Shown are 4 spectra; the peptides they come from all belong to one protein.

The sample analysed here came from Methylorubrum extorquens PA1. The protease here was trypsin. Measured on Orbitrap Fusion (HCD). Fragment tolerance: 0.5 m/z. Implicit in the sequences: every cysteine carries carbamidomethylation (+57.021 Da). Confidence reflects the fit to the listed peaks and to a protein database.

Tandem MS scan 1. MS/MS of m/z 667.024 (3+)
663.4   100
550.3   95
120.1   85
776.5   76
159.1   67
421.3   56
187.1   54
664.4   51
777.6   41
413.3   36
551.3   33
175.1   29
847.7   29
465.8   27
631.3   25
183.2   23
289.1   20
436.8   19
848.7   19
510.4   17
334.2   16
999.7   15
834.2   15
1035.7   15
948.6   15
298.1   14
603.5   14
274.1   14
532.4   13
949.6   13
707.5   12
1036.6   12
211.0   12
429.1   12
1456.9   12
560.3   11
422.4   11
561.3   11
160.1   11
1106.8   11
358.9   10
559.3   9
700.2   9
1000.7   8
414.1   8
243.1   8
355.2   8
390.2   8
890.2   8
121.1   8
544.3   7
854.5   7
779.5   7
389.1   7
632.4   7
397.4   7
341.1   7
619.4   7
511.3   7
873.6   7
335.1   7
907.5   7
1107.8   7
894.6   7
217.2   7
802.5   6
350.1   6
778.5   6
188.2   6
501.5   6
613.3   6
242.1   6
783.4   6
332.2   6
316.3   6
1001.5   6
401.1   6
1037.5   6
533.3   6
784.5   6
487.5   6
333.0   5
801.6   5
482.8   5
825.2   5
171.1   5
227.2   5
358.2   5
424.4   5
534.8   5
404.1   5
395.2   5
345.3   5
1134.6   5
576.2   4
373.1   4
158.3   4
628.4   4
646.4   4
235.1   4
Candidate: SVFPISDFASTALLEFVR (99%)
Assigned peaks: F immonium = 120.1, a2 = 159.1, y1 = 175.1, b2 = 187.1, y2 = 274.1, b3 = 334.2, b4-H2O = 413.3, b4-H2O 13C = 414.1, y3 = 421.3, y3 13C = 422.4, y7++ = 424.4, b9++ = 482.8, y4-H2O = 532.4, b5 = 544.3, y4 = 550.3, y4 13C = 551.3, b12-H2O++ or a6 = 603.5, b6-H2O = 613.3, b6 = 631.3, b6 13C = 632.4, y5-NH3 = 646.4, y5 = 663.4, y5 13C = 664.4, y6 = 776.5, y6 13C = 777.6, y7 = 847.7, y7 13C = 848.7, b16-H2O++ = 854.5, y8 = 948.6, y9 = 1035.7, y9 13C = 1036.6, y10 = 1106.8, y10 13C = 1107.8, b11-H2O = 1134.6

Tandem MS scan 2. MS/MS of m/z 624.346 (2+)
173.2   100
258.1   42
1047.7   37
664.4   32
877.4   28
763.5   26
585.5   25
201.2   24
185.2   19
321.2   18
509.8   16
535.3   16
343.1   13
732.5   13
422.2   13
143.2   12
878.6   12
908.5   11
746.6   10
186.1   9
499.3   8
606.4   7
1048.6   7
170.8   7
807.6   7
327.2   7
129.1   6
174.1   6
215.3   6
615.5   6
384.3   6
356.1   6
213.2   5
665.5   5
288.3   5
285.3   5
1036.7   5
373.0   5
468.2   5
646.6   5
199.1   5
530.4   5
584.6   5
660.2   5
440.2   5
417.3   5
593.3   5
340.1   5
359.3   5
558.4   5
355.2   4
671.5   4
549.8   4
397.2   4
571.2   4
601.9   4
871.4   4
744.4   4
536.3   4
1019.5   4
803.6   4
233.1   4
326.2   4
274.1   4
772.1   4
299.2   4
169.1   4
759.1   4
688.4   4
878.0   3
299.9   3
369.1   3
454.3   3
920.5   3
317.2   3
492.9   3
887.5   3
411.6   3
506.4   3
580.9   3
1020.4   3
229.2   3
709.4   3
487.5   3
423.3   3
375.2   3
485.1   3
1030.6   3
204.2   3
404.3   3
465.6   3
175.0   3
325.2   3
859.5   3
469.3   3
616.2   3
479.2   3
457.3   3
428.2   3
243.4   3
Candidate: SLGLNVELTSSK (99%)
Assigned peaks: y1-H2O = 129.1, a2 = 173.2, b2 = 201.2, b3 = 258.1, y3 = 321.2, y4-H2O = 404.3, y4 = 422.2, y4 13C = 423.3, a5 = 457.3, b5-NH3 = 468.2, y5 = 535.3, y5 13C = 536.3, y6 = 664.4, y6 13C = 665.5, y7 = 763.5, y8-H2O = 859.5, y8 = 877.4, y10-NH3 = 1030.6, y10 = 1047.7, y10 13C = 1048.6

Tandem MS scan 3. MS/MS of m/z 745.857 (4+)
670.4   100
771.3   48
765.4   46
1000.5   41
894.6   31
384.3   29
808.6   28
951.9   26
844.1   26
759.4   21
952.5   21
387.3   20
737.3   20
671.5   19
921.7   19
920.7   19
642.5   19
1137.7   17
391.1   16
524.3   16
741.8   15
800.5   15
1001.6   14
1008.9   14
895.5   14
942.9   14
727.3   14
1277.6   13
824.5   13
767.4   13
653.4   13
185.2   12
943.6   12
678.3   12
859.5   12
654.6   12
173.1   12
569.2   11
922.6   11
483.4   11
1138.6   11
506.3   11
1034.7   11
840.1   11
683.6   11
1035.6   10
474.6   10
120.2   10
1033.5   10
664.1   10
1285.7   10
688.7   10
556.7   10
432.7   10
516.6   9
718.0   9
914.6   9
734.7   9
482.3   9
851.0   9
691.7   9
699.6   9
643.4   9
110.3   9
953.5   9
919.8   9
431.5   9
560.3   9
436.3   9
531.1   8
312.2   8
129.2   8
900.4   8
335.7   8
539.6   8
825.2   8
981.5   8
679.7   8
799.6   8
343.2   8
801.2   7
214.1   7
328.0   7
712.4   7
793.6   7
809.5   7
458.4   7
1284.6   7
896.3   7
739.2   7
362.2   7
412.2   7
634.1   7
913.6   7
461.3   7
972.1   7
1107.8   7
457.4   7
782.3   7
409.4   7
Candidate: VMRPGEPPTLDTAEAMFHSLFFDSER (99%)
Assigned peaks: H immonium = 110.3, F immonium = 120.2, b2-NH3 = 214.1, b6++ = 335.7, b7++ = 384.3, b3 = 387.3, y7++ = 457.4, b9++ = 483.4, y4 = 506.3, b5-NH3 = 524.3, y5 = 653.4, b6 = 670.4, b6 13C = 671.5, b13++ = 683.6, b7 = 767.4, y20+++ = 771.3, y13-H2O++ = 799.6, y6 = 800.5, y13++ = 808.6, b16-H2O++ = 840.1, y14++ = 844.1, y15++ = 894.6, y16++ = 951.9, y8 = 1000.5, y8 13C = 1001.6, b19++ = 1034.7, y19++ = 1107.8, y9 = 1137.7, y9 13C = 1138.6, b12-NH3 = 1277.6, y10 = 1284.6

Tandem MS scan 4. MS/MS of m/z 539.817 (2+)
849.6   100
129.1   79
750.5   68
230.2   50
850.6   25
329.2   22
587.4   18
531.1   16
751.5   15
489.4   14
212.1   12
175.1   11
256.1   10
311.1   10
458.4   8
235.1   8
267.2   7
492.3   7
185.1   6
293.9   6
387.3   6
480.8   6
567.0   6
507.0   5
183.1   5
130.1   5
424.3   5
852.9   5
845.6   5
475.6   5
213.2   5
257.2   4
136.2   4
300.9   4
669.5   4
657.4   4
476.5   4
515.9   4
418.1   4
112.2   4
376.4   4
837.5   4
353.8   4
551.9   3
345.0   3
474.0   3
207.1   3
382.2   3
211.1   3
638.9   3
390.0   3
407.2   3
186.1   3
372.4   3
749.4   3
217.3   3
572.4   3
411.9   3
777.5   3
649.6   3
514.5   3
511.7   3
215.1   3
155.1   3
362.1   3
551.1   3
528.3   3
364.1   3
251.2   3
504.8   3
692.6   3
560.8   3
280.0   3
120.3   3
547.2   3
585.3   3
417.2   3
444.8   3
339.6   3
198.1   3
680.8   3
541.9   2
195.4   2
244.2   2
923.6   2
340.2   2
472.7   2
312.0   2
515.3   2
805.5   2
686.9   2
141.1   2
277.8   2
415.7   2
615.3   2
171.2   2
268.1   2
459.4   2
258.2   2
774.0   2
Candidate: TKVYEAIVR (99%)
Assigned peaks: Y immonium = 136.2, y1 = 175.1, b2-H2O = 212.1, b2 = 230.2, y2-H2O = 256.1, b3-H2O or b5++ = 311.1, b3 = 329.2, y3 = 387.3, y4 = 458.4, y4 13C = 459.4, y8++ = 489.4, b4 = 492.3, parent-H2O++ = 531.1, y5 = 587.4, y6 = 750.5, y6 13C = 751.5, b7 = 805.5, y7 = 849.6, y7 13C = 850.6

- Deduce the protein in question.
  DNA-directed RNA polymerase subunit beta (rpoB, A9W8N8).

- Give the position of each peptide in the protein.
  SVFPISDFASTALLEFVR (59-76), VMRPGEPPTLDTAEAMFHSLFFDSER (377-402), TKVYEAIVR (1318-1326), SLGLNVELTSSK (1348-1359).

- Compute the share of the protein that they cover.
  65 of 1376 residues (5%).